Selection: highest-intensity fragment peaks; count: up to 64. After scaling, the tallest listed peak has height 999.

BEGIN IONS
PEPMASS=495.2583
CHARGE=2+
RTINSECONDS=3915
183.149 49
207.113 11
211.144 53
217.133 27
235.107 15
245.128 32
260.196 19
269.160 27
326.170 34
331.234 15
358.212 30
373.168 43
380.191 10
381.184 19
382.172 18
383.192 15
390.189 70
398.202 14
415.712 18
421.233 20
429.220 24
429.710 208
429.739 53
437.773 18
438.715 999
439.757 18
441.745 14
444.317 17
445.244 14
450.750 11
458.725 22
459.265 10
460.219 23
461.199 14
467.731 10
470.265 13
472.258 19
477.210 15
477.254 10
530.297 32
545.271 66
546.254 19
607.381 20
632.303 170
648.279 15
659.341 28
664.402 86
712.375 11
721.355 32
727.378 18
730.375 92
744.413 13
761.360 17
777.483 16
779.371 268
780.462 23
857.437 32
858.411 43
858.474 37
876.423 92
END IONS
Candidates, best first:
  LPFSFEHI - 99%
Chemical formula: C49H68N10O12; Calculated monoisotopic mass: 988.5018 Da; Mass error: +0.2 ppm; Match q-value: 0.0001; From protein: V-type proton ATPase 116 kDa subunit a 1 (ATP6V0A1, Q93050); Residues: 823-830; Stretches of unproven order: none
Explained peaks: 183.149 is a2 | 207.113 is int. FS-CO | 211.144 is b2 | 217.133 is int. PF-CO | 235.107 is int. FS | 245.128 is int. PF | 269.160 is y2 | 358.212 is b3 | 380.191 is y3-H2O | 381.184 is y6-H2O++ | 382.172 is int. FSF | 390.189 is y6++ | 398.202 is y3 | 429.710 is b7++ | 438.715 is y7++ | 445.244 is b4 | 545.271 is y4 | 632.303 is y5 | 721.355 is b6 | 761.360 is y6-H2O | 779.371 is y6 | 858.411 is b7 | 876.423 is y7
Likely interfering peptide: DPLGYIAKI/2 at m/z 495.29, with 260.196 is y2 | 326.170 is b3 | 331.234 is y3 | 383.192 is b4 | 444.317 is y4 | 546.254 is b5 | 607.381 is y5 | 659.341 is b6 | 664.402 is y6 | 730.375 is b7 | 777.483 is y7 | 858.474 is b8

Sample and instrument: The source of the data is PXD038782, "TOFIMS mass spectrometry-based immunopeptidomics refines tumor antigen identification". Organism: Homo sapiens. Sample preparation did not include digestion with a protease. Fragmented using CID.